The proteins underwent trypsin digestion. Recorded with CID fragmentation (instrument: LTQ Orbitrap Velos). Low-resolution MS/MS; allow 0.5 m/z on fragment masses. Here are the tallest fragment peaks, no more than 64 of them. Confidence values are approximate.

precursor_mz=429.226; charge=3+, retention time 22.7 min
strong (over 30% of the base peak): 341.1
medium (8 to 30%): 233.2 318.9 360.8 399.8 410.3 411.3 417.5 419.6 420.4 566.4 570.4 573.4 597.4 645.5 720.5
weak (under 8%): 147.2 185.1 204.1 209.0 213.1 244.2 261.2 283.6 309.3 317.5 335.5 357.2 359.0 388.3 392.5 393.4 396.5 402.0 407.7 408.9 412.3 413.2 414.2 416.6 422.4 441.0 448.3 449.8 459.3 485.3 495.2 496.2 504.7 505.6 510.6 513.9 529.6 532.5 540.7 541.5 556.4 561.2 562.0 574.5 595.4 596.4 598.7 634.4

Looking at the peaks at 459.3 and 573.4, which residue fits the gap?
Gap: 114.1 | Match: asparagine (N) | Residue mass: 114.0

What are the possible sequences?
HAAGTGAFNAAGIK [99%]

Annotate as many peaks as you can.
147.2	y1 +K
388.3	y4 +AGI
459.3	y5 +A
573.4	y6 +N
720.5	y7 +F
360.8	y7²⁺
566.4	b7
570.4	b13²⁺
420.4	b5-H2O
410.3	a5
574.5	y6 isotope

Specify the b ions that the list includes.
b7 and b13.

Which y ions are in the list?
y1, y4, y5, y6 and y7.

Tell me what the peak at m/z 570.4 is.
That's b13²⁺ at m/z 570.4, in other words the first 13 residues (HAAGTGAFNAAGI), charge 2+.

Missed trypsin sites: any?
Zero.